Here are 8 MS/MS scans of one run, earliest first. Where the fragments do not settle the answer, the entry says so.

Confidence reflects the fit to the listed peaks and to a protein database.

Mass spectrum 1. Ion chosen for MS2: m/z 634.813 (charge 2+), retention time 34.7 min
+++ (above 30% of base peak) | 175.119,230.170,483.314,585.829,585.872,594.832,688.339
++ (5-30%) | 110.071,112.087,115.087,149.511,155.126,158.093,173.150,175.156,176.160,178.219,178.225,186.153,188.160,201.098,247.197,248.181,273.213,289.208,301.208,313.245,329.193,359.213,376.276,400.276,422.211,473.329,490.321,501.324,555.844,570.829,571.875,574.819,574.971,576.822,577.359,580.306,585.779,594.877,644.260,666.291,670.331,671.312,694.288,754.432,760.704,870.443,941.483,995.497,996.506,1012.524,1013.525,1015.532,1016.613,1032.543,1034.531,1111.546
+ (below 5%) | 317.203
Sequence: (tmt)-AVT(ph)PSSNQR (0.85); else something unlisted (0.15)
Chemical formula: C46[13C]4H87N15[15N]O20P | Monoisotopic mass: 1267.6125 Da | Share of listed intensity explained: 41% | Source protein: Protein TASOR 2 (Tasor2, Q5DTT3)
Interpreted peaks:
112.087,R-NH3 immonium
158.093,y1-NH3+
175.119,y1+
230.170,intact tag
273.213,a1+
301.208,b1+
400.276,b2+
483.314,b3-H3PO4+
585.829,parent-H3PO4++
670.331,y6-H2O+
671.312,y6-NH3+
688.339,y6+
754.432,b6-H3PO4+
870.443,y8-H3PO4+

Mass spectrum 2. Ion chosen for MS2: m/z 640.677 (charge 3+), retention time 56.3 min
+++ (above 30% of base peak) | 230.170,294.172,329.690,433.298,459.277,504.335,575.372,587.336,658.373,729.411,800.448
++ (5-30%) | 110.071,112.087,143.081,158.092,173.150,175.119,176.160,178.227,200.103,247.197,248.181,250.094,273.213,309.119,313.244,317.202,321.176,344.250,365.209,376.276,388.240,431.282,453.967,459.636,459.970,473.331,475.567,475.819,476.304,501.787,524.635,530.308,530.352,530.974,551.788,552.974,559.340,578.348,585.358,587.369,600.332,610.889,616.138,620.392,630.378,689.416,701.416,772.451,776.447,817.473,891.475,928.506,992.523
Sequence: not identified

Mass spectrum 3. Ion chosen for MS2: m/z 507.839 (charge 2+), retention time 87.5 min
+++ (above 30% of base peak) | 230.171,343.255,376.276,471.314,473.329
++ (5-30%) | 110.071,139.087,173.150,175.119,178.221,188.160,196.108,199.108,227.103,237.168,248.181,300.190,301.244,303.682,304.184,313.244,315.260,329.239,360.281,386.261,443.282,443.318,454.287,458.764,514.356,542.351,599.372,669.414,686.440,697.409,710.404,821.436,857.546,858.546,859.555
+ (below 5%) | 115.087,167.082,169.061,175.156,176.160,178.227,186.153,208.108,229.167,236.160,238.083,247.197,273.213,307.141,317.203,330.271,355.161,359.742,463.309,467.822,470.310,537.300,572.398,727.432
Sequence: none found

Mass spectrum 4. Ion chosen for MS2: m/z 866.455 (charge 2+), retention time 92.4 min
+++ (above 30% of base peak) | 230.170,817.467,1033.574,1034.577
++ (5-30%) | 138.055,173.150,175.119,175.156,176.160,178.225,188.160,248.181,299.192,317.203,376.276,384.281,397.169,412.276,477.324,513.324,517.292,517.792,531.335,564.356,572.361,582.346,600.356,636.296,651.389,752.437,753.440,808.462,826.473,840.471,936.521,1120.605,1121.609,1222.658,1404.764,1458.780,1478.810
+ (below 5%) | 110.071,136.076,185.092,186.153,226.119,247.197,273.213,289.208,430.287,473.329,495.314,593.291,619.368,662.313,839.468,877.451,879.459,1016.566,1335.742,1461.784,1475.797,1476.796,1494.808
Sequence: (tmt)-SIT(ph)SPPSTSSTK(tmt) at M+1 (0.90)
Chemical formula: C65[13C]8H126N15[15N]2O28P | Monoisotopic mass: 1729.8905 Da | Share of listed intensity explained: 52%
Interpreted peaks:
230.170,intact tag
289.208,a1+
317.203,b1+
376.276,y1+
412.276,b2-H2O+
430.287,b2+
477.324,y2+
513.324,b3-H3PO4+
517.292,y8++
517.792,y8++ 13C
564.356,y3+
593.291,b3-H2O+
600.356,b4-H3PO4+
651.389,y4+
752.437,y5+
753.440,y5+ 13C
839.468,y6+
840.471,y6+ 13C
936.521,y7+
1033.574,y8+
1034.577,y8+ 13C
1120.605,y9+
1121.609,y9+ 13C

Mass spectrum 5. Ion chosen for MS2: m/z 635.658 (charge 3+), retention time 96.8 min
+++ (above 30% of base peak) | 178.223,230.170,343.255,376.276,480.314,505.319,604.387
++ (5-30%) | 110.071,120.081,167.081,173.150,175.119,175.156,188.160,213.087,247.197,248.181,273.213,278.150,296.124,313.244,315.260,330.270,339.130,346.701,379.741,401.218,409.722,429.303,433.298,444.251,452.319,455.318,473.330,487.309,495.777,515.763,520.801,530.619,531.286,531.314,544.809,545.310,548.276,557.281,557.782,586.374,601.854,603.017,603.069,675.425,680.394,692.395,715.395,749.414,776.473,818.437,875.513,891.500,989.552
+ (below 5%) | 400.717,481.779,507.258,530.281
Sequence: (tmt)-LHPDGS(ph)PDTAVEK(tmt) at M+1 (0.90)
Chemical formula: C74[13C]8H133N18[15N]2O29P | Monoisotopic mass: 1902.9494 Da | Share of listed intensity explained: 56%
Interpreted peaks:
110.071,H immonium
213.087,int PD
230.170,intact tag
315.260,a1+
343.255,b1+
346.701,b4++
376.276,y1+
409.722,b6-H3PO4++
452.319,a2+
480.314,b2+
487.309,y2-H2O+
505.319,y2+
515.763,b8-H3PO4++
586.374,y3-H2O+
604.387,y3+
675.425,y4+
692.395,b4+
749.414,b5+
776.473,y5+
818.437,b6-H3PO4+
891.500,y6+

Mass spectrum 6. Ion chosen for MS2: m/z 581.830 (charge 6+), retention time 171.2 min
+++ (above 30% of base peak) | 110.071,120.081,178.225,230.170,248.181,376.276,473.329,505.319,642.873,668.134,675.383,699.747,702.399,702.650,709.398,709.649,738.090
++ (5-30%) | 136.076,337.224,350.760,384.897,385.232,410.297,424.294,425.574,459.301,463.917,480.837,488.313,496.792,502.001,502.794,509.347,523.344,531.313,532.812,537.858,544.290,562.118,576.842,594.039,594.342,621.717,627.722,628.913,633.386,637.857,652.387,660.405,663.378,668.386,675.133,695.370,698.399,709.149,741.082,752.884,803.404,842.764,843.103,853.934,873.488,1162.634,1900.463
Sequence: no peptide assigned

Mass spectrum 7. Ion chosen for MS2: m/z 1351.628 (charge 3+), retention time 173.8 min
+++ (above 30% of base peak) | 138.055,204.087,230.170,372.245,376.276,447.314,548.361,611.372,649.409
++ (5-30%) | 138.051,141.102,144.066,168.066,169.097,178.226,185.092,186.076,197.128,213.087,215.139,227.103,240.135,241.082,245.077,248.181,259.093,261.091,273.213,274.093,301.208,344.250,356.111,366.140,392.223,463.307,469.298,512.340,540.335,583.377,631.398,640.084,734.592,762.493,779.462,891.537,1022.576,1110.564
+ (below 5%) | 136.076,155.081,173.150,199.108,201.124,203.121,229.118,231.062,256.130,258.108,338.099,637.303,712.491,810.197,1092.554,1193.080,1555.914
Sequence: no peptide assigned

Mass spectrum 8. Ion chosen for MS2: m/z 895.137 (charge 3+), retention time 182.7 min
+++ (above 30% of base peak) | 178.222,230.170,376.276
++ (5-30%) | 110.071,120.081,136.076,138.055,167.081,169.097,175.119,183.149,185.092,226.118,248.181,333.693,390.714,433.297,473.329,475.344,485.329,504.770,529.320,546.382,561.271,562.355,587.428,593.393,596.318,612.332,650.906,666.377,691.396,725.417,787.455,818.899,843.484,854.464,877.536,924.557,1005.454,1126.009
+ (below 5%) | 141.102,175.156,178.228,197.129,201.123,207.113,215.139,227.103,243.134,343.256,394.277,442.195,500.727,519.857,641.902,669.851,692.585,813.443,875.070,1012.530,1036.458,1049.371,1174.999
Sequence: (tmt)-K(tmt)ISLS(ph)PFSASDSAYEWK(tmt) (0.98)
Chemical formula: C112[13C]12H191N23[15N]3O37P | Monoisotopic mass: 2682.3915 Da | Share of listed intensity explained: 33% | Source protein: Endoribonuclease Dicer (Dicer1, Q8R418)
Interpreted peaks:
120.081,F immonium
136.076,Y immonium
230.170,intact tag
376.276,y1+
394.277,b3++
485.329,b5-H3PO4++
562.355,y2+
587.428,b1+
650.906,b8-H3PO4++
691.396,y3+
787.455,b11-H3PO4++
854.464,y4+
1012.530,y6+

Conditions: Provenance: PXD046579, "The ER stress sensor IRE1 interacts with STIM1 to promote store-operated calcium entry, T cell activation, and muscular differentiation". The sample was obtained from Mus musculus. Proteins were digested with trypsin. For these measurements the instrument was Orbitrap Fusion Lumos and fragmentation was done by HCD.